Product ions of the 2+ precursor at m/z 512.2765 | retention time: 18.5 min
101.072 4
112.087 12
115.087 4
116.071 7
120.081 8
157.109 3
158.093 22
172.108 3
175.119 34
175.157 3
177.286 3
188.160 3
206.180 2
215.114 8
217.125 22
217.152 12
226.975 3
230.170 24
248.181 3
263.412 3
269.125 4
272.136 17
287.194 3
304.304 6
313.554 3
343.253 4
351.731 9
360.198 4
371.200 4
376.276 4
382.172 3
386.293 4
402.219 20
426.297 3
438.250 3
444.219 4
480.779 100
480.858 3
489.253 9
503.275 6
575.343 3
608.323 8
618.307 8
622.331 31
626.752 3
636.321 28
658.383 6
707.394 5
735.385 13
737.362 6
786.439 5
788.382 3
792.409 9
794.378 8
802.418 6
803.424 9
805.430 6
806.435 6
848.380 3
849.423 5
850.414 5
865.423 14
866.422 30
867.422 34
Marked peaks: 175.119 -> y1, 622.331 -> y6, 636.321 -> b4, 230.170 -> intact tag, 158.093 -> y1-NH3, 402.219 -> b2, 272.136 -> y3-NH3, 735.385 -> b5, 112.087 -> imm. R-NH3, 489.253 -> b3, 792.409 -> b6, 618.307 -> b4-H2O, 215.114 -> y2-NH3, 608.323 -> a4, 120.081 -> imm. F, 503.275 -> p-H2O 2+, 737.362 -> y7, 849.423 -> b7, 707.394 -> a5, 371.200 -> y4-NH3, 157.109 -> y1-H2O, 287.194 -> b1
Putative peptide: [TMT6plex]-GDSFVGGR, probability 0.99
Modifications: a TMT 6/10/11-plex tag on the N-terminus
Calculated monoisotopic mass: 1022.5348 Da
Precursor error: +3.6 ppm
Intensity explained: 44%
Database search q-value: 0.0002
Observed mass: 1022.538 Da

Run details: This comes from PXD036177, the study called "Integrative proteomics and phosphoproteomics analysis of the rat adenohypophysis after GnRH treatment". Sample species: Rattus norvegicus. The sample: material: adenohypophysis; multiplexed conditions: negative control and GnRH (gonadorelin) treated. The digestion used trypsin. Measured on Q Exactive HF (HCD).